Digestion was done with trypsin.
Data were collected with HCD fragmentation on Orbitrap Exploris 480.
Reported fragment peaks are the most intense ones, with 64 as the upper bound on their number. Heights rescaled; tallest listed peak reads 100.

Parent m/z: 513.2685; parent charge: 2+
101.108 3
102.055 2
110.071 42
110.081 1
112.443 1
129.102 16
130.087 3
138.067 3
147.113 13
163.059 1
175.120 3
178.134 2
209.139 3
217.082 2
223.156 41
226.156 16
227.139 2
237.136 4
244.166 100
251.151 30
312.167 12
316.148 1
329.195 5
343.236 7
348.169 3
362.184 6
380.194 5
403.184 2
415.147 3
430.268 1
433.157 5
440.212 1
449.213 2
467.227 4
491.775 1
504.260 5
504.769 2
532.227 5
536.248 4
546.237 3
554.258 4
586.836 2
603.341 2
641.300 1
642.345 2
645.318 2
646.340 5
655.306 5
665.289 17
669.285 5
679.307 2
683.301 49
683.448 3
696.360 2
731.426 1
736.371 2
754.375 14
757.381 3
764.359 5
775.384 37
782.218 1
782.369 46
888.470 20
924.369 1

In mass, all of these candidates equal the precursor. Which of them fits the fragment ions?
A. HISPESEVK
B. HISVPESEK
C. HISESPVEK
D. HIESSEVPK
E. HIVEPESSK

HIESSEVPK, option D. The b and y ion matches total 5 for A, 5 for B, 7 for C, 13 for D and 5 for E.

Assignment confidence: 0.99
Matched peaks: [(147.11, "y1"), (244.17, "y2"), (343.24, "y3"), (646.34, "y6"), (775.38, "y7"), (888.47, "y8"), (251.15, "b2"), (380.19, "b3"), (467.23, "b4"), (554.26, "b5"), (683.30, "b6"), (782.37, "b7"), (440.21, "b8(2+)"), (129.10, "y1-18"), (130.09, "y1-17"), (226.16, "y2-18"), (227.14, "y2-17"), (757.38, "y7-18"), (362.18, "b3-18"), (449.21, "b4-18"), (536.25, "b5-18"), (665.29, "b6-18"), (764.36, "b7-18"), (223.16, "a2"), (655.31, "a6"), (754.38, "a7"), (504.26, "parent-18(2+)"), (217.08, "internal-ES"), (316.15, "internal-SEV"), (403.18, "internal-SSEV"), (433.16, "internal-ESSE"), (101.11, "Imm-K"), (102.06, "Imm-E"), (110.07, "Imm-H")]